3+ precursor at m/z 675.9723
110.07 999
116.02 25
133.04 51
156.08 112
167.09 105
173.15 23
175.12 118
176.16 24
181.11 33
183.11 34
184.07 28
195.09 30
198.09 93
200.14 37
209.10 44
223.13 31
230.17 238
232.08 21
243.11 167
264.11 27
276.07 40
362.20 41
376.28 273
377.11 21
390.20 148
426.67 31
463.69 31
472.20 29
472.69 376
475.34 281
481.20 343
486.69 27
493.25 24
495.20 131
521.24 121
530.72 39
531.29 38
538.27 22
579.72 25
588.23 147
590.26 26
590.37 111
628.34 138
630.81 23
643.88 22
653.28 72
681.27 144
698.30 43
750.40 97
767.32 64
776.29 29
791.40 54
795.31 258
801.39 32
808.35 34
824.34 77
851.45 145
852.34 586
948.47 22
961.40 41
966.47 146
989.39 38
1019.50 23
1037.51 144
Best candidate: [TMT6plex]-C[Carbamidomethyl]MC[Carbamidomethyl]NGHADTC[Carbamidomethyl]DVK[TMT6plex] (prob. 99%)
Modified residues: a TMT 6/10/11-plex tag on the N-terminus, carbamidomethylation on C1, carbamidomethylation on C3, carbamidomethylation on C10 and a TMT 6/10/11-plex tag on K13
Molecular formula: C74[13C]8H134N22[15N]2O27S4
Monoisotopic mass: 2024.8942 Da
Bonds covered: 12 of 12
Order not fixed by the main ion series: none
Identified fragments: 110.07 is H immonium, 133.04 is C(cam) immonium, 167.09 is int GH-CO, 181.11 is int HA-CO, 195.09 is int GH, 209.10 is int HA, 230.17 is whole tag, 276.07 is int C[Carbamidomethyl]D, 362.20 is a1, 376.28 is y1, 377.11 is int DTC[Carbamidomethyl], 390.20 is b1, 475.34 is y2, 486.69 is b6-NH3++, 493.25 is a2, 495.20 is b6++, 521.24 is b2, 530.72 is b7++, 579.72 is b8-NH3++, 588.23 is b8++, 590.37 is y3, 653.28 is a3, 681.27 is b3, 750.40 is y4, 767.32 is a4, 776.29 is b11++, 795.31 is b4, 824.34 is a5, 851.45 is y5, 852.34 is b5, 948.47 is y6-H2O, 961.40 is a6, 966.47 is y6, 989.39 is b6, 1019.50 is y7-H2O, 1037.51 is y7

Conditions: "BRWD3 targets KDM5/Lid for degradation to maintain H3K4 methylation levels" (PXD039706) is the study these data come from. Species: Drosophila melanogaster. Sample details: material: embryos; time: 18-24 h after egg laying; extract: anti-HA immunoprecipitation; mixed conditions: BRWD3-HA IP and Oregon-R control IP, 3 replicates each. The peptides come from proteins digested with trypsin. The fragmentation method was HCD, and the measurements were made on Orbitrap Fusion.